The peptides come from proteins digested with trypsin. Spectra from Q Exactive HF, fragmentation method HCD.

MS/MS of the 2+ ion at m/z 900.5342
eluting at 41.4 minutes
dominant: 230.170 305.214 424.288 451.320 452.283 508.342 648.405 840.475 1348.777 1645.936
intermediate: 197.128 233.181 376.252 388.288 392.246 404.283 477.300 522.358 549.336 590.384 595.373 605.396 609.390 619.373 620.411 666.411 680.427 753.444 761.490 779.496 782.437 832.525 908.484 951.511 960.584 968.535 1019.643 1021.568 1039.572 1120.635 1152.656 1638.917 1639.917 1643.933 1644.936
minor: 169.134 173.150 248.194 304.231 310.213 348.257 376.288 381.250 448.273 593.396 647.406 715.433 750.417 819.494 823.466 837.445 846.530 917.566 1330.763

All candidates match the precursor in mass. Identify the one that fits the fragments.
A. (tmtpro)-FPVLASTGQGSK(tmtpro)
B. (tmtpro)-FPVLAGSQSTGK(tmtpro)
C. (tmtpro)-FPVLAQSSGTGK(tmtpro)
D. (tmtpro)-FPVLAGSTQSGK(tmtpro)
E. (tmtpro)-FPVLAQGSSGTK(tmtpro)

The peptide is (tmtpro)-FPVLAQSSGTGK(tmtpro) (C). Matched b and y fragment ions: 11 for A, 12 for B, 16 for C, 12 for D and 13 for E.

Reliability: 99%
Matched peaks: {"169.134": "int. PV-CO", "197.128": "int. PV", "305.214": "whole tag", "310.213": "int. PVL", "381.250": "int. PVLA", "424.288": "a1", "451.320": "y1", "452.283": "b1", "508.342": "y2", "549.336": "b2", "609.390": "y3", "620.411": "a3", "648.405": "b3", "666.411": "y4", "753.444": "y5", "761.490": "b4", "832.525": "b5", "840.475": "y6", "951.511": "y7-NH3", "960.584": "b6", "968.535": "y7", "1021.568": "y8-H2O", "1039.572": "y8", "1152.656": "y9", "1330.763": "y11-H2O", "1348.777": "y11"}